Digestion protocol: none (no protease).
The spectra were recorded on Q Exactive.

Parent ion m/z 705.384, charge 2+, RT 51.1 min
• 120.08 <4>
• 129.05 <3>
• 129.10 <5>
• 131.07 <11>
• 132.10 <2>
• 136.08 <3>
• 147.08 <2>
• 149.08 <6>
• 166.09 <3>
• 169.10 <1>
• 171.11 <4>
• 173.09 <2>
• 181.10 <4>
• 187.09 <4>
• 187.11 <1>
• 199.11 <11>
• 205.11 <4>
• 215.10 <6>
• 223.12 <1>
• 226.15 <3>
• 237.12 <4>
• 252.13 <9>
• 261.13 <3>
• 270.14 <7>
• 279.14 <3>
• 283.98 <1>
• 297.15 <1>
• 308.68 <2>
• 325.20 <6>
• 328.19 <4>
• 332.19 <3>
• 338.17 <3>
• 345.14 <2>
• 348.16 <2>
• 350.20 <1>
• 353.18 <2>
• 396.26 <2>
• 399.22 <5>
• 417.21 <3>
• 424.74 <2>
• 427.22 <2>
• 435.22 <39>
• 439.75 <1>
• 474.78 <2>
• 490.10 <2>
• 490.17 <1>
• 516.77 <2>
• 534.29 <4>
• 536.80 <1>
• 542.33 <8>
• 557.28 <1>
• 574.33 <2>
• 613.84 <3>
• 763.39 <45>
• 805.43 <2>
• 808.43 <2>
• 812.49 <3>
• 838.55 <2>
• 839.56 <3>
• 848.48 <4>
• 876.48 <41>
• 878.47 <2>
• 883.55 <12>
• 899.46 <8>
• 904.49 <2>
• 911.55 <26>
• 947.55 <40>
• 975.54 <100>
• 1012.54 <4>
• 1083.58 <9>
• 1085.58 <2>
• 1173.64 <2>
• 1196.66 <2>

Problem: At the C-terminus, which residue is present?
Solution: It is phenylalanine (F).

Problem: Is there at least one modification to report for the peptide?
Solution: Affirmative: oxidation on M7.

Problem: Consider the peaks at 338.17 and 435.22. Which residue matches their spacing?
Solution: Spacing 97.05 -> proline (P), residue mass 97.05.

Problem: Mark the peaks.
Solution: 166.09 y1 | 237.12 y2 | 338.17 y3 | 435.22 y4 | 534.29 y5 | 1085.58 y10 | 169.10 b2 | 325.20 b3 | 308.68 b6(2+) | 763.39 b7 | 876.48 b8 | 975.54 b9 | 536.80 b10(2+) | 1173.64 b11 | 417.21 y4-18 | 911.55 b9-64 | 613.84 b12-18(2+) | 848.48 a8 | 947.55 a9 | 171.11 internal PT-28 | 173.09 internal TA | 181.10 internal PT-18 | 199.11 internal PT | 252.13 internal PTA-18 | 270.14 internal PTA | 120.08 imm(F)

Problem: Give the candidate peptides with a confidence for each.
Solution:
- APRPPPM[+15.9949]IVPTAF (prob. 99%)

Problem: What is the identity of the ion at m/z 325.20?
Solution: m/z 325.20 = b3; the first 3 residues (APR), charge 1+.